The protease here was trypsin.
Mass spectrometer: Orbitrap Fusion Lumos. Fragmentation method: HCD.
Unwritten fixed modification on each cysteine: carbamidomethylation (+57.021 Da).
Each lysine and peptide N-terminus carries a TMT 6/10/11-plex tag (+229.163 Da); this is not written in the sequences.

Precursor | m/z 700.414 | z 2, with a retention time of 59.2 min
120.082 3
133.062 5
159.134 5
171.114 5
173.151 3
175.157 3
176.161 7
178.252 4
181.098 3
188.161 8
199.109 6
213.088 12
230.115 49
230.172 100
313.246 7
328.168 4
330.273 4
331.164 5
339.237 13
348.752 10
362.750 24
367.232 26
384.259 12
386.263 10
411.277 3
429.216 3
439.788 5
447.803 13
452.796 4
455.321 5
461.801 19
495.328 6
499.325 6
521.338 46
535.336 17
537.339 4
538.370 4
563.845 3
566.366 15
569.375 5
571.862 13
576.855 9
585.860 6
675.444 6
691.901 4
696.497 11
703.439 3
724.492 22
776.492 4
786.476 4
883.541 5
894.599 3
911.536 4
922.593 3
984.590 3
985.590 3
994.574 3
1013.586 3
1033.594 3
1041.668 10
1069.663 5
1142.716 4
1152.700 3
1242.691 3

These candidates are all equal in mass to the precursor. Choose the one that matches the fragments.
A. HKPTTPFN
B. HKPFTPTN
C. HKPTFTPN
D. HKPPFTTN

C, sequence HKPTFTPN. The b and y ions that match come to 6 for A, 7 for B, 11 for C and 4 for D.

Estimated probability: 0.99
Fragment ions: 120.082 imm. F | 133.062 y1 | 213.088 y2-17 | 230.115 y2 | 230.172 cleaved tag | 331.164 y3 | 339.237 a1 | 367.232 b1 | 452.796 b4-18^2 | 461.801 b4^2 | 535.336 b5^2 | 576.855 b6-18^2 | 585.860 b6^2 | 691.901 precursor-17^2 | 696.497 a2 | 703.439 int. KPTF | 724.492 b2 | 894.599 a4 | 922.593 b4 | 1033.594 y7 | 1041.668 a5 | 1069.663 b5 | 1152.700 b6-18